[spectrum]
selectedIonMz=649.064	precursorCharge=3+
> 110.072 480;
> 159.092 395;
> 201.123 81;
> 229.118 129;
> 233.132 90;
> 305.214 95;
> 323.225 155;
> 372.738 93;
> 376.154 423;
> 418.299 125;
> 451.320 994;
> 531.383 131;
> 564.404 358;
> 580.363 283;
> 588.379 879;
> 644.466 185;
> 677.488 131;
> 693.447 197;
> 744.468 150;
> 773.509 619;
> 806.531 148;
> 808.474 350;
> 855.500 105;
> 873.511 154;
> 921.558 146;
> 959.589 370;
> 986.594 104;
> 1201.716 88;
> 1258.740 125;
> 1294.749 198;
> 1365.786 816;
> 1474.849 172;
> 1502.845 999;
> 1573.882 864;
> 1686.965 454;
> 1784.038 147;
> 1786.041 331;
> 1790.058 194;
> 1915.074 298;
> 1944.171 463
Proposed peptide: [TMTpro]-ILIEWLEGVHK[TMTpro]
P(correct): 99%
Also possible: n/a
Modifications: a TMTpro tag on the N-terminus and a TMTpro tag on K11
Monoisotopic mass: 1944.1694 Da
Share of listed intensity explained: 41%
Backbone bonds with an ion: 10 of 10
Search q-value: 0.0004
From protein: Bifunctional epoxide hydrolase 2-like isoform X1 (LOC103057778, A0A9F5IYT5)
Protein positions: 216-226
Species: Python bivittatus
Ions assigned: {"immonium H": 110.072, "immonium W": 159.092, "tag ion": 305.214, "y4^2": 372.738, "b1": 418.299, "y1": 451.320, "b2": 531.383, "y2": 588.379, "b3": 644.466, "y4": 744.468, "b4": 773.509, "y5-H2O": 855.500, "y5": 873.511, "b5": 959.589, "y6": 986.594, "b7": 1201.716, "b8": 1258.740}

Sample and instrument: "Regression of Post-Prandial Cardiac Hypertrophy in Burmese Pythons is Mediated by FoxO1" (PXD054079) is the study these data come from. Taxonomy: Python bivittatus. The sample: material: heart ventricle tissue; mixed: pooled feeding timepoints (TMT multiplex). Digestion protease: trypsin. Measured on Q Exactive HF-X. Fragment m/z values are singly charged equivalents where a charge could be assigned, and as recorded otherwise.